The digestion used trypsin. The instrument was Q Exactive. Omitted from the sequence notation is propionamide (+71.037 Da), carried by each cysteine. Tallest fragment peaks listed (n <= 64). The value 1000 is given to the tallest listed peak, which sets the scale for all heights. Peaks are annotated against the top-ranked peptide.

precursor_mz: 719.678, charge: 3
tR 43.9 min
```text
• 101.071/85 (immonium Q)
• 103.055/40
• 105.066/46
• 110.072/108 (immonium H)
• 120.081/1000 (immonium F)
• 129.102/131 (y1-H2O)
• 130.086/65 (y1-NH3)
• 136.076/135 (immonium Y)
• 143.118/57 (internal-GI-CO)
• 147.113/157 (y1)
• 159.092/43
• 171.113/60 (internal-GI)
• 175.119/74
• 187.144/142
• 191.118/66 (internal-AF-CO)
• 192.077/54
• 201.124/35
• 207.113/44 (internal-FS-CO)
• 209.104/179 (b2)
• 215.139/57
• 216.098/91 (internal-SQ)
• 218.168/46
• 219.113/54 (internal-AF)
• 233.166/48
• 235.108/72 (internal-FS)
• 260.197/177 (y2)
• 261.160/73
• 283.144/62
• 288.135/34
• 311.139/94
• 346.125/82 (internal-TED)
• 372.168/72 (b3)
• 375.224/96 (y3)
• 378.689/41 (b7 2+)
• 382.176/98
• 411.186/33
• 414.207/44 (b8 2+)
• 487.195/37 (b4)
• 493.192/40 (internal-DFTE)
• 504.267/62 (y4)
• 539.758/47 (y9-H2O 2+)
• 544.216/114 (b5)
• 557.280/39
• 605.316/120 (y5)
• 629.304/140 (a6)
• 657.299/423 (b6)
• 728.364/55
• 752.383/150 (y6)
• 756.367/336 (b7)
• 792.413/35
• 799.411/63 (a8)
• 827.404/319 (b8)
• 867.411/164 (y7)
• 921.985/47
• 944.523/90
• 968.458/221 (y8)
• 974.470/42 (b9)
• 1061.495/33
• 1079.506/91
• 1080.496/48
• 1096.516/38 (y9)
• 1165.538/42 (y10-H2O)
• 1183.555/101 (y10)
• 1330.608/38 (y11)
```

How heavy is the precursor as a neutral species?
By the relation M = (m/z − 1.00728) × 3, M is 2156.012 Da.

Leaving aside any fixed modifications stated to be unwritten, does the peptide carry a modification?
None to report.

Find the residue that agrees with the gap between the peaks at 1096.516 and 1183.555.
The gap is 87.039, which matches serine (S), residue mass 87.032.

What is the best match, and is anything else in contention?
1) AHYDGIVAFSQTDFTEDLK: 99%

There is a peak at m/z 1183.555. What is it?
That's y10 at m/z 1183.555, in other words the last 10 residues (SQTDFTEDLK), charge 1+.

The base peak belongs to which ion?
You are looking at immonium F at m/z 120.081, which corresponds to the immonium ion of phenylalanine.

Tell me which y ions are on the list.
y1, y2, y3, y4, y5, y6, y7, y8, y9, y10 and y11.

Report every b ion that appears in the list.
b2, b3, b4, b5, b6, b7, b8 and b9.